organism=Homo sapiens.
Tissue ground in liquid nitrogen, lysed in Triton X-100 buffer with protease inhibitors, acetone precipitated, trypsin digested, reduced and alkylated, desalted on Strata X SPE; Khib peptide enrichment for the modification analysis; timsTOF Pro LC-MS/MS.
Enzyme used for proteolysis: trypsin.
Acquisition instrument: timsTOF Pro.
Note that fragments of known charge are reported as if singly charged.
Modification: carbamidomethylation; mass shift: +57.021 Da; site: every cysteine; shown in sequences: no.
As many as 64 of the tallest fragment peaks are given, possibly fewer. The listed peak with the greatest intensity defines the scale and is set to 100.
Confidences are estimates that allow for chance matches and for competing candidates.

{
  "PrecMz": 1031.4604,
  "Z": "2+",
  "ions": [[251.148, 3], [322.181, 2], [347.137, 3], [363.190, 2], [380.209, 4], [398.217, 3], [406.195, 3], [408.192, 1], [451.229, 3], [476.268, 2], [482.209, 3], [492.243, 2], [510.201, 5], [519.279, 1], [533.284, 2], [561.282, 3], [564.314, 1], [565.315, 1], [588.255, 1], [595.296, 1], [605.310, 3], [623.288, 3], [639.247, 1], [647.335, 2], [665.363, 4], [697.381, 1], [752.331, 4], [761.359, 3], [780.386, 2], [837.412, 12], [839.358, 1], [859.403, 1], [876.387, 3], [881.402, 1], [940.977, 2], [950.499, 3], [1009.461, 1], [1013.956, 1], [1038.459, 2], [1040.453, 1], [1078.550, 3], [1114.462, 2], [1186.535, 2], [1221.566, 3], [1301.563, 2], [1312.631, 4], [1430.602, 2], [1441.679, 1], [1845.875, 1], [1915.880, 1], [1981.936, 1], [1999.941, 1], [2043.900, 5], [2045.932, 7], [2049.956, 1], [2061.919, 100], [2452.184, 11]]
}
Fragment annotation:
* 251.148 = b2
* 363.190 = y3
* 380.209 = b3-H2O
* 398.217 = b3
* 476.268 = y4
* 533.284 = a4
* 561.282 = b4
* 605.310 = y5
* 761.359 = b6
* 876.387 = b7
* 1186.535 = y10
* 1301.563 = y11
* 1430.602 = y12
* 2061.919 = prec
Match: HLFYAEDFSTMDEISEK, probability 0.90
PTMs: none | Molecular formula: C92H132N20O32S | Calculated mass: 2060.9037 Da | Matched intensity: 54% | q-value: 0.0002 | Organism: Homo sapiens | Measured neutral mass: 2060.906 Da